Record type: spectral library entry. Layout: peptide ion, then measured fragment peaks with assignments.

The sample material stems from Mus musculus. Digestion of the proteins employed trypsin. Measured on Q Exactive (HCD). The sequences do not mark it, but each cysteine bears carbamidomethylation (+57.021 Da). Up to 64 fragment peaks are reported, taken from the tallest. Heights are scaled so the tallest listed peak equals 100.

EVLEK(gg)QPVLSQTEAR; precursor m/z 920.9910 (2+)
159.092	2.6
175.118	2.9 (y1)
201.123	3.3 (a2)
229.118	10.6 (b2)
243.134	2.6 (int. LE)
246.155	5.7 (y2)
258.144	2.2
274.186	5.8
324.191	2.3 (b3-H2O)
342.201	3.3 (b3)
354.177	3.4 (int. EK(gg)-H2O)
371.203	10.6 (int. K(gg)Q)
372.189	6.5 (int. EK(gg))
465.210	1.8
471.243	3.0 (b4)
476.248	2.9 (y4)
482.237	2.7 (int. EK(gg)Q-H2O)
485.272	6.3 (int. LEK(gg))
500.244	3.3 (int. EK(gg)Q)
599.915	1.8
604.297	2.4 (y5)
613.334	6.7
685.873	6.0 (y11(2+))
691.331	15.9 (y6)
713.381	5.7 (b5)
731.792	2.5
804.415	15.3 (y7)
806.941	5.1 (y13(2+))
823.433	1.9 (b6-H2O)
841.447	5.1 (b6)
850.368	2.6
864.378	2.4
903.483	2.6 (y8)
912.476	1.8 (p-NH3(2+))
1000.540	100.0 (y9)
1111.577	5.0 (y10-NH3)
1128.599	30.6 (y10)
1179.537	2.6
1250.598	2.2
1337.612	5.3
1349.227	1.9
1370.750	11.0 (y11)
1499.771	3.0 (y12)
Probability: 0.99

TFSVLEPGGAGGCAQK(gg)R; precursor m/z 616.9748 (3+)
129.102	2.1
136.076	4.5
155.081	1.4 (int. PG)
158.095	1.3 (y1-NH3)
159.113	8.8 (int. SV-CO)
173.128	1.6
175.119	6.5 (y1)
176.106	2.2
177.102	2.1
187.107	11.8 (int. SV)
201.125	1.4
212.103	2.7 (int. PGG)
215.139	2.8 (int. LE-CO)
217.080	1.3
221.128	67.7 (a2)
235.106	2.3 (int. FS)
243.133	7.6 (int. LE)
249.123	14.2 (b2)
283.139	2.1 (int. PGGA)
300.191	9.0 (int. SVL)
318.145	13.4 (b3-H2O)
323.134	3.0
336.154	7.5 (b3)
340.159	2.0 (int. PGGAG)
394.172	2.1
402.215	1.4
417.209	4.2 (y6(2+))
417.258	2.6 (y2)
429.234	2.2 (int. SVLE)
529.761	2.5
538.256	4.4 (y10(2+))
545.316	7.2 (y3)
558.275	2.5
577.774	5.8
586.783	100.0 (y11(2+))
642.295	8.1 (y12-H2O(2+))
723.329	2.0
731.758	1.7
776.380	6.4 (y5)
833.404	6.4 (y6)
890.427	22.7 (y7)
961.454	5.8 (y8)
1018.481	5.2 (y9)
1075.499	10.8 (y10)
1172.559	31.4 (y11)
Probability: 0.99